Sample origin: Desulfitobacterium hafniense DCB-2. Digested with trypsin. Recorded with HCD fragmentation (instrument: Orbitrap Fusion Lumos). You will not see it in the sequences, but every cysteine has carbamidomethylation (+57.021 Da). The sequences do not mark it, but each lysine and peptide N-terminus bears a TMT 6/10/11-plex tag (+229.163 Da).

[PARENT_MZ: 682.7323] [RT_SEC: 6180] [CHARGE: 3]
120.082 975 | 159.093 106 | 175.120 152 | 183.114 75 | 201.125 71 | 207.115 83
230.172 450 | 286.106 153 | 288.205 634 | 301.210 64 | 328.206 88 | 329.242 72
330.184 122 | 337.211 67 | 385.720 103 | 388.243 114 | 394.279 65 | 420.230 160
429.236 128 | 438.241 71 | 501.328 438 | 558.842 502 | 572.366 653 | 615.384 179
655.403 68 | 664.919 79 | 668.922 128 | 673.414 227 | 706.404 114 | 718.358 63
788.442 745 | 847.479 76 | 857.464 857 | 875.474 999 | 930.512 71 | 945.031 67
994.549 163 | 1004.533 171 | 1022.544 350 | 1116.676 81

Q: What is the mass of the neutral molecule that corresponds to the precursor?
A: 2045.175 Da, i.e. (m/z − 1.00728) × 3.

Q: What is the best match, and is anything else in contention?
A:
1. KLSVDDLVWEDIR (confidence 0.99)

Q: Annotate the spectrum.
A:
175.120: y1
288.205: y2
718.358: y5
930.512: y7
394.279: b3++
501.328: b5++
1116.676: b6
558.842: b6++
615.384: b7++
664.919: b8++
159.093: imm(W)
230.172: intact tag

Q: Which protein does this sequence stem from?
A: Putative formate dehydrogenase formation protein FdhE (Dhaf_4268, B8FUK3), residues 211 to 223.

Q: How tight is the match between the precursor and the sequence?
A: theoretical_mz=682.7260; error=+9.2 ppm.

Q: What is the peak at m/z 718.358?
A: The annotation at m/z 718.358 is y5, which stands for the last 5 residues (WEDIR), charge 1+.

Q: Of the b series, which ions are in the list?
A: b3, b5, b6, b7 and b8.